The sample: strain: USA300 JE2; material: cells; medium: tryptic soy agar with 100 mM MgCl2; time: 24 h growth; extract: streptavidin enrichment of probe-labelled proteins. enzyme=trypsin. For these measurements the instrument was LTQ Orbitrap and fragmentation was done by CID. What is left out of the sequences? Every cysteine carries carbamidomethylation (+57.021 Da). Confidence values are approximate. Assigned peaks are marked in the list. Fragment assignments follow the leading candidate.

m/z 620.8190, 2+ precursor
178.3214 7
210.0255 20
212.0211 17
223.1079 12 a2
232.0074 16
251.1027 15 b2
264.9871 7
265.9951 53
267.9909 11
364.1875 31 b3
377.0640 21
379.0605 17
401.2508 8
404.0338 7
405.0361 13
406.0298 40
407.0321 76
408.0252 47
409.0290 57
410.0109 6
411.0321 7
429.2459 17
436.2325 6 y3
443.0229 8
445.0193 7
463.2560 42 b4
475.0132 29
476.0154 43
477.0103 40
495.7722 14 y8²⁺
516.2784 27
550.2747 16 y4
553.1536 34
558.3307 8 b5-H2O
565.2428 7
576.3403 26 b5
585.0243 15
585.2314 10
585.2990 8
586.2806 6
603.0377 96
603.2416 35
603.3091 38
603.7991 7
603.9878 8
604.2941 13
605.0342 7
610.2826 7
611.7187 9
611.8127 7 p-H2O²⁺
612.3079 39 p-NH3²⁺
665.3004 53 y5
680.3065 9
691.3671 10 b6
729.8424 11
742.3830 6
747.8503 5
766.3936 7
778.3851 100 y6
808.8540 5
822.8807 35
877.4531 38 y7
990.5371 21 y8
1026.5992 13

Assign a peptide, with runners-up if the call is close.
SYLVIDNFNR - 0.99